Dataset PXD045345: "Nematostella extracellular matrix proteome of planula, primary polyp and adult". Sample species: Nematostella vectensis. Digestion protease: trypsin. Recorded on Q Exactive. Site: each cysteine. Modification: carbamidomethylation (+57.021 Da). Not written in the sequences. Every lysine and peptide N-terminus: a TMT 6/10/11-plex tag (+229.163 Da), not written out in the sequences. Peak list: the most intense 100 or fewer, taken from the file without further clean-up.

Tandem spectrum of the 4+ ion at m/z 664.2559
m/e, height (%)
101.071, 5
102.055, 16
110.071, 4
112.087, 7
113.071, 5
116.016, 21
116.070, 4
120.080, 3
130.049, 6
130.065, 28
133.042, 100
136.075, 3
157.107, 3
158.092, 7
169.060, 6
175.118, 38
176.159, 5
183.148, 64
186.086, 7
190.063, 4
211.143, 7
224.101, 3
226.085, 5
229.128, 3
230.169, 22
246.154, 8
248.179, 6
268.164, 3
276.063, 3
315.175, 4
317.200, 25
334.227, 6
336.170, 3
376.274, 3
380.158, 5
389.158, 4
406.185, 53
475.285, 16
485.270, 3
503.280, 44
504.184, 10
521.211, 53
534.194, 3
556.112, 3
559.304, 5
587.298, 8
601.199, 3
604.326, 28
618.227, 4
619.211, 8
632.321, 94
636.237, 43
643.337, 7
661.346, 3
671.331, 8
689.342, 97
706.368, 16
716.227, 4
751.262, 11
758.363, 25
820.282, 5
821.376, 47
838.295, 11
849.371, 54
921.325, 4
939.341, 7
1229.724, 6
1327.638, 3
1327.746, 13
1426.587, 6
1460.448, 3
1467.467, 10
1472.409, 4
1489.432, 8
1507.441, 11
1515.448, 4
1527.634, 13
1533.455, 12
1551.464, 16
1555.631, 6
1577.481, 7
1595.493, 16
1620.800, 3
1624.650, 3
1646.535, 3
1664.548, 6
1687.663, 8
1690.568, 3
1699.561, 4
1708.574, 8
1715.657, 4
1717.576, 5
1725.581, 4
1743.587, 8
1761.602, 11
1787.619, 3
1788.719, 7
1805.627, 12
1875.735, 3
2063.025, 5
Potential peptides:
- SWEGCPIGTGNECTSDDDCAR with a calcium ion in place of two protons (+37.947 Da) (unlocalised), probable, 90%
Taxon: Nematostella vectensis
Explained peaks:
mz,ion
102.055,imm(E)
112.087,imm(R-17)
133.042,imm(C(cam))
157.107,y1-18
158.092,y1-17
175.118,y1
183.148,PI-28 internal
211.143,PI internal
229.128,y2-17
230.169,intact tag
246.154,y2
268.164,PIG internal
276.063,DC internal
317.200,b1
389.158,y3-17
406.185,y3
475.285,a2
485.270,b2-18
503.280,b2
504.184,y4-17
521.211,y4
604.326,a3
618.227,y5-18
619.211,y5-17
632.321,b3
636.237,y5
661.346,a4
671.331,b4-18
689.342,b4
751.262,y6
820.282,y7-18
821.376,a5
838.295,y7
849.371,b5
921.325,y8-18
939.341,y8
1527.634,a12
1555.631,b12
1577.481,y14-18
1595.493,y14
1687.663,a13
1690.568,y15-18
1708.574,y15
1715.657,b13
1787.619,y16-18
1805.627,y16